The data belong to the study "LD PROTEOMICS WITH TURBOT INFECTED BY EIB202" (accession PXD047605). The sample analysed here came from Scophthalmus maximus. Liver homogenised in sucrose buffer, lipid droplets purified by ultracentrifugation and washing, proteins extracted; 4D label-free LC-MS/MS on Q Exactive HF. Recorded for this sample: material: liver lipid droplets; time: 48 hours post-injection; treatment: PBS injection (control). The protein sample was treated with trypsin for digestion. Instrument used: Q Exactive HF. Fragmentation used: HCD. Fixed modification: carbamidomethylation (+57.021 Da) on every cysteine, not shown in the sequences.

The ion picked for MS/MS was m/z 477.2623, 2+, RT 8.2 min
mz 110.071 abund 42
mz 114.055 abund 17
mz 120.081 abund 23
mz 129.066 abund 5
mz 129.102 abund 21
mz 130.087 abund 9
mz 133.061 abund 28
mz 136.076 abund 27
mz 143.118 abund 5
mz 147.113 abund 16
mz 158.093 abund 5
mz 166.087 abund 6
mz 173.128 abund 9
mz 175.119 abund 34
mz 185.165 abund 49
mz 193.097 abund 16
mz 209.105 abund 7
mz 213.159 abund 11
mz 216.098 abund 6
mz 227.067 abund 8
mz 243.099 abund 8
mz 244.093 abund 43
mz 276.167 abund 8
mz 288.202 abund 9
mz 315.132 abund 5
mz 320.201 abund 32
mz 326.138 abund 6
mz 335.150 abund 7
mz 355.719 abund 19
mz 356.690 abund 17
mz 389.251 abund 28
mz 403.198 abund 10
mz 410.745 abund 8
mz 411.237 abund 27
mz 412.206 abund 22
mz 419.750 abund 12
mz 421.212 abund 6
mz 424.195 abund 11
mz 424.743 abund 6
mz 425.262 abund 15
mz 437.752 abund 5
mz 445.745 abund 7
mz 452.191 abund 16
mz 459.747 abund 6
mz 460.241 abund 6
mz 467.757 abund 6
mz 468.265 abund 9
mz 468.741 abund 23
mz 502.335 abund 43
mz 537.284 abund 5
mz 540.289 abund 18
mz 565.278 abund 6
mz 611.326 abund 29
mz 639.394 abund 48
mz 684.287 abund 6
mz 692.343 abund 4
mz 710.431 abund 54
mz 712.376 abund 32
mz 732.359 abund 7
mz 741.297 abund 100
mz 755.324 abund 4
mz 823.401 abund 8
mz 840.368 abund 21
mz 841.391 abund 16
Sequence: DQAHILTR (prob. 0.99)
PTMs: none
Chemical formula: C40H68N14O13
Calculated monoisotopic mass: 952.5090 Da
Precursor error: +1.1 ppm
Cleavages seen: 7 of 7
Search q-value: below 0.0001
Precursor neutral mass: 952.510 Da
Order taken from the database: none
Annotated peaks: 110.071 = imm H, 158.093 = y1-NH3, 175.119 = y1, 209.105 = AH internal, 216.098 = a2, 227.067 = b2-NH3, 244.093 = b2, 276.167 = y2, 315.132 = b3, 320.201 = y5 2+, 355.719 = y6 2+, 389.251 = y3, 410.745 = y7-H2O 2+, 411.237 = y7-NH3 2+, 419.750 = y7 2+, 424.195 = a4, 452.191 = b4, 502.335 = y4, 565.278 = b5, 639.394 = y5, 710.431 = y6